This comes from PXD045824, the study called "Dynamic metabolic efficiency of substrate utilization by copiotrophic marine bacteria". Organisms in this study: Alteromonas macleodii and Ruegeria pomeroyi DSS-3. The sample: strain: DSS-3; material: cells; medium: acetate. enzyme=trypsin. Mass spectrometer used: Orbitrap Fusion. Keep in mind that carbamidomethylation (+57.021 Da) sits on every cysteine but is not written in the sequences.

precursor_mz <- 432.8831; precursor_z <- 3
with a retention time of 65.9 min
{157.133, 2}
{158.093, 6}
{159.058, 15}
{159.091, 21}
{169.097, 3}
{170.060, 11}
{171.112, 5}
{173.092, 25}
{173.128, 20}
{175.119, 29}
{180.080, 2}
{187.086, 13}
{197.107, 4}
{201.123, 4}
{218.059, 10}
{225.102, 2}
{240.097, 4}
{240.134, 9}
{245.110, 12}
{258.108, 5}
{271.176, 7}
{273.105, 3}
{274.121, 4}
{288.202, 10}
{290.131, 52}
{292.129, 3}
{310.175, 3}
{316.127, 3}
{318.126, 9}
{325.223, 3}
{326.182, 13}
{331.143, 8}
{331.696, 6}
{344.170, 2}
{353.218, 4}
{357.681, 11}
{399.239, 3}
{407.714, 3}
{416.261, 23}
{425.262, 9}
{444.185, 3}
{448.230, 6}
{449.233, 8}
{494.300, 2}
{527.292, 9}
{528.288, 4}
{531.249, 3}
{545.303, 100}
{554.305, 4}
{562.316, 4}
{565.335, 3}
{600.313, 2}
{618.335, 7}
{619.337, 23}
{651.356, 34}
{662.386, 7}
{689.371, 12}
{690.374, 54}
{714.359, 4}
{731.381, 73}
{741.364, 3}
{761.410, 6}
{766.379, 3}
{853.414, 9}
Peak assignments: 158.093: y1-17, 175.119: y1, 271.176: y2-17, 274.121: b2, 288.202: y2, 326.182: y5^2, 331.143: b3, 425.262: y3, 554.305: y4, 651.356: y5, 766.379: y6, 853.414: y7
Peptide call: ICGLSDPEHLR - 99%
Modifications: only the fixed ones | Precursor error: -1.3 ppm | Intensity explained: 18% | Backbone bonds with an ion: 9 of 10 | Taxon: Ruegeria pomeroyi | Precursor neutral mass: 1295.627 Da | Order not fixed by the main ion series: I1-C2